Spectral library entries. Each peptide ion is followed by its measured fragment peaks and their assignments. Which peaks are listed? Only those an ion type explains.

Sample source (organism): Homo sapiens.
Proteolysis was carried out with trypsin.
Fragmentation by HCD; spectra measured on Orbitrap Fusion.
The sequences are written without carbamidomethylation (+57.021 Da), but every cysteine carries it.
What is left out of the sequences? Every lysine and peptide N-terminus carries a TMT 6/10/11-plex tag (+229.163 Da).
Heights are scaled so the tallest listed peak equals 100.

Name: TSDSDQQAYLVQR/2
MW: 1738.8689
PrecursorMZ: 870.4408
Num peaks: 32
136.076 22 immonium Y
175.119 44 y1+
230.170 70 tag ion
286.151 19 y2-NH3+
303.176 11 y2+
303.222 9 a1+
331.217 34 b1+
385.219 8 y3-NH3+
402.245 11 y3+
418.249 9 b2+
515.328 14 y4+
533.277 77 b3+
620.308 7 b4+
678.393 14 y5+
735.336 78 b5+
749.429 15 y6+
861.437 37 parent-H2O++
861.934 63 parent-NH3++
863.393 21 b6+
877.483 17 y7+
988.522 11 y8-NH3+
991.451 28 b7+
1005.547 100 y8+
1062.490 54 b8+
1120.573 8 y9+
1207.609 93 y10+
1225.552 31 b9+
1305.601 7 y11-NH3+
1322.627 14 y11+
1338.644 31 b10+
1409.668 34 y12+
1437.706 11 b11+
Conf.: secure, 99%

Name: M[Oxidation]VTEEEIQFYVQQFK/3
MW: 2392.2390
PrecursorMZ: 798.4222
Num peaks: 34
101.071 8 immonium Q
102.055 7 immonium E
120.081 18 immonium F
136.076 15 immonium Y
228.134 6 int(VQ)
230.170 13 tag ion
242.150 11 int(IQ)
259.092 7 int(EE)
276.134 5 int(QF)
283.144 6 int(FY-CO)
311.139 5 int(FY)
376.275 48 y1+
476.274 6 b2+
523.344 57 y2+
577.322 10 b3+
634.377 9 y3-NH3+
651.403 42 y3+
706.364 17 b4+
761.449 7 y4-H2O+
762.438 21 y4-NH3+
779.462 50 y4+
835.407 24 b5+
878.530 28 y5+
900.452 19 y12-NH3++
964.450 100 b6+
1013.534 10 b7-CH4SO+
1024.567 5 y6-NH3+
1041.595 18 y6+
1077.533 33 b7+
1141.594 12 b8-CH4SO+
1188.664 11 y7+
1205.592 24 b8+
1288.660 5 b9-CH4SO+
1352.661 9 b9+
Conf.: secure, 99%

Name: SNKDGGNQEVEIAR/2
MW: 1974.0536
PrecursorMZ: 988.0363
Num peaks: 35
175.119 27 y1+
230.170 27 tag ion
246.156 7 y2+
317.202 5 b1+
359.240 18 y3+
431.245 3 b2+
488.283 7 y4+
587.352 19 y5+
694.863 16 b9++
716.393 3 y6+
744.397 12 b10++
760.510 4 a3+
772.916 6 y12++
788.505 8 b3+
800.410 4 b11-NH3++
808.919 37 b11++
829.938 6 y13++
844.451 4 y7+
865.461 16 b12++
900.977 12 b13++
903.531 79 b4+
960.558 3 b5+
979.031 38 parent-H2O++
979.526 100 parent-NH3++
1015.520 4 y9+
1072.539 92 y10+
1131.616 6 b7+
1170.546 3 y11-NH3+
1187.565 9 y11+
1259.672 3 b8+
1388.720 14 b9+
1487.793 4 b10+
1616.828 12 b11+
1658.862 3 y13+
1729.906 5 b12+
Conf.: secure, 99%